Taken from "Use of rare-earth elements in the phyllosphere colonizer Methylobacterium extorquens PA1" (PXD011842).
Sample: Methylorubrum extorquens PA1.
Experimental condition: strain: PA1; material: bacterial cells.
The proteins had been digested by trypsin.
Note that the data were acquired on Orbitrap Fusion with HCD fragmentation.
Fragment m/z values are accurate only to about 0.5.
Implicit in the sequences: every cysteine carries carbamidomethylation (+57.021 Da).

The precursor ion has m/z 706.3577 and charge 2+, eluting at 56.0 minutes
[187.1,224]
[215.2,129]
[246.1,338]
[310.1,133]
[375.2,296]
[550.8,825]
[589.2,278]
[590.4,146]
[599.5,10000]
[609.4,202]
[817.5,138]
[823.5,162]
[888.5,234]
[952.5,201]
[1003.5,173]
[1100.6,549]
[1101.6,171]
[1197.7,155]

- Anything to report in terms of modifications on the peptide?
  No, there is none to report.

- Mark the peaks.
  187.1 is a2; 215.2 is b2; 246.1 is y2; 375.2 is y3; 550.8 is y10^2; 589.2 is y5; 599.5 is y11^2; 817.5 is y7; 823.5 is b8; 888.5 is y8; 1003.5 is y9; 1100.6 is y10; 1101.6 is y10 isotope

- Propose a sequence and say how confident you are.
  * LTPPDAIDVDEAR [0.99]

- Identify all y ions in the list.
  y2, y3, y5, y7, y8, y9, y10 and y11.

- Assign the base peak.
  m/z 599.5 is y11^2: the last 11 residues (PPDAIDVDEAR), charge 2+.

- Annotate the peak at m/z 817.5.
  The annotation at m/z 817.5 is y7, which stands for the last 7 residues (IDVDEAR), charge 1+.

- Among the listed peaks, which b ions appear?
  b2 and b8.